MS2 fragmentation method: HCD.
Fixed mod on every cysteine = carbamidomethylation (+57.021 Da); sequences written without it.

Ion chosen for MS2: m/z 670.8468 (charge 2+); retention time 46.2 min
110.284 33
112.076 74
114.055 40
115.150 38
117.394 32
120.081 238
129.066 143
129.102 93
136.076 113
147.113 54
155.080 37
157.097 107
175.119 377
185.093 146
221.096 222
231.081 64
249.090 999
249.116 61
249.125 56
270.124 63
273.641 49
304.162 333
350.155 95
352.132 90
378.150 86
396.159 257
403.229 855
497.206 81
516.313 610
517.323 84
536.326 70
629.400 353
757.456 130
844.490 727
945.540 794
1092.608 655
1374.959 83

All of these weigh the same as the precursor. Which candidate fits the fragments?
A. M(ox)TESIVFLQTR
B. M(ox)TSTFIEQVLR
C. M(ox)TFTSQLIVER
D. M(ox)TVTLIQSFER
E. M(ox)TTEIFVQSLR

Answer C: M(ox)TFTSQLIVER. Ion types: b and y; matched: 3 for A, 4 for B, 12 for C, 4 for D and 3 for E.

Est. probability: 99%
Explained peaks: immonium F = 120.081, y1 = 175.119, b2-CH4SO = 185.093, a2 = 221.096, b2-H2O = 231.081, b2 = 249.090, TF internal = 249.125, y2 = 304.162, b3-H2O = 378.150, b3 = 396.159, y3 = 403.229, b4 = 497.206, y4 = 516.313, y5 = 629.400, y6 = 757.456, y7 = 844.490, y8 = 945.540, y9 = 1092.608